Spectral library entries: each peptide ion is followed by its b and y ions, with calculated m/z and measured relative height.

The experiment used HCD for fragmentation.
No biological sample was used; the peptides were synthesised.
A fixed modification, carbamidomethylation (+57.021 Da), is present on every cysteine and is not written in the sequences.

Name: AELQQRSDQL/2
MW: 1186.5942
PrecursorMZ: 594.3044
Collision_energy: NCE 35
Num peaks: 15
132.102 110 y1
201.087 999 b2
260.160 40 y2
314.171 120 b3
442.230 40 b4
464.728 20 b8^2+
618.321 270 y5
726.389 80 b6
746.379 699 y6
813.421 40 b7
874.438 839 y7
928.448 440 b8
987.522 689 y8
1056.507 110 b9
1116.564 30 y9

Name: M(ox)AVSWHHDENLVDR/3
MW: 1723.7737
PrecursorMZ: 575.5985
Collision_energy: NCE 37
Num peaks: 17
175.119 649 y1
219.080 320 b2
290.146 120 y2
318.148 160 b3
389.214 140 y3
499.239 519 y8^2+
502.298 100 y4
567.768 529 y9^2+
616.341 240 y5
660.808 90 y10^2+
704.324 300 y11^2+
745.384 430 y6
753.858 100 y12^2+
789.376 100 y13^2+
860.411 759 y7
997.470 999 y8
1134.529 110 y9

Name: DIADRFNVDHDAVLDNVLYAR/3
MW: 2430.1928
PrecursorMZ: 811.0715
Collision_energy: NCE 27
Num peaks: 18
409.219 118 y3
522.303 118 y4
592.278 235 b10^2+
649.792 823 b11^2+
685.310 999 b12^2+
693.362 176 y12^2+
734.844 705 b13^2+
791.386 176 b14^2+
848.900 176 b15^2+
850.442 411 y7
905.921 59 b16^2+
931.463 118 b8
955.456 118 b17^2+
963.526 588 y8
1046.490 235 b9
1062.594 235 y9
1133.631 235 y10
1248.658 176 y11

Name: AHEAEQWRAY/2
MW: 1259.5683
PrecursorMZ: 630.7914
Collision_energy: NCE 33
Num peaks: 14
182.081 100 y1
209.103 959 b2
253.118 20 y2
338.146 310 b3
409.183 60 b4
504.736 60 b8^2+
538.226 30 b5
540.255 30 b9^2+
595.273 480 y9^2+
666.284 20 b6
723.357 180 y5
852.400 180 y6
923.437 629 y7
1052.480 999 y8

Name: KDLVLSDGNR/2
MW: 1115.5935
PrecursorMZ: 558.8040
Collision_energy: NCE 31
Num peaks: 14
175.119 50 y1
244.129 250 b2
346.183 360 y3
357.213 180 b3
456.282 160 b4
461.210 90 y4
548.242 569 y5
569.366 100 b5
656.398 20 b6
661.326 999 y6
760.395 480 y7
771.425 70 b7
873.479 500 y8
988.506 659 y9

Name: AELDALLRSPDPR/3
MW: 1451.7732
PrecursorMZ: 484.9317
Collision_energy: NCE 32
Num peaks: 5
175.119 70 y1
201.087 170 b2
272.172 999 y2
570.312 20 y10^2+
626.854 20 y11^2+

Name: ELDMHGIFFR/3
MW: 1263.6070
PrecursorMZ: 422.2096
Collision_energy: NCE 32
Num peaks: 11
175.119 190 y1
235.132 20 y3^2+
322.187 220 y2
388.714 939 y6^2+
454.234 110 y7^2+
469.256 440 y3
511.747 270 y8^2+
568.289 20 y9^2+
582.340 140 y4
639.361 999 y5
776.420 220 y6

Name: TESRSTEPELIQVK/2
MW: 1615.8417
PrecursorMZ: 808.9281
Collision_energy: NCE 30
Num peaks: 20
147.113 390 y1
246.181 529 y2
374.240 370 y3
487.324 180 y4
509.228 360 b9^2+
561.263 70 b5
565.770 999 b10^2+
600.408 120 y5
622.312 310 b11^2+
686.341 110 b12^2+
693.883 509 y12^2+
735.875 110 b13^2+
791.353 649 b7
826.503 330 y7
1017.448 639 b9
1130.532 839 b10
1143.626 80 y10
1243.616 879 b11
1371.675 420 b12
1470.743 190 b13

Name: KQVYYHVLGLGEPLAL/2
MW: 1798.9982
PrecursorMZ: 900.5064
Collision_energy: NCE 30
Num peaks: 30
132.102 30 y1
203.139 120 y2
257.161 40 b2
316.223 50 y3
356.229 110 b3
413.276 999 y4
516.287 30 b8^2+
519.293 80 b4
542.318 20 y5
544.798 140 b9^2+
599.340 20 y6
601.340 110 b10^2+
629.851 130 b11^2+
682.356 110 b5
694.372 599 b12^2+
712.424 30 y7
742.898 559 b13^2+
769.445 90 y8
799.440 330 b14^2+
819.415 140 b6
834.959 320 b15^2+
882.529 50 y9
918.483 250 b7
1031.567 230 b8
1088.589 90 b9
1118.657 30 y11
1201.673 190 b10
1258.694 60 b11
1281.720 10 y12
1387.737 250 b12

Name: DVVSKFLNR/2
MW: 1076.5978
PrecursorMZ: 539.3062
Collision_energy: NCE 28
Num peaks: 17
175.119 70 y1
215.103 699 b2
289.162 70 y2
314.171 220 b3
339.208 70 y5^2+
382.724 310 y6^2+
401.203 100 b4
402.246 130 y3
432.259 999 y7^2+
481.793 240 y8^2+
529.298 20 b5
549.314 599 y4
676.366 40 b6
677.409 260 y5
764.441 819 y6
789.451 20 b7
863.510 340 y7

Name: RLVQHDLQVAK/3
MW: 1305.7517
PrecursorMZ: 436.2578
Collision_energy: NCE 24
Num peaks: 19
147.113 220 y1
218.150 130 y2
270.192 20 b2
317.218 50 y3
317.693 250 b5^2+
369.261 130 b3
375.206 480 b6^2+
405.727 220 y7^2+
431.748 180 b7^2+
445.277 90 y4
495.778 999 b8^2+
497.319 480 b4
545.312 539 b9^2+
558.361 260 y5
580.830 330 b10^2+
673.388 470 y6
749.405 30 b6
810.447 120 y7
862.489 40 b7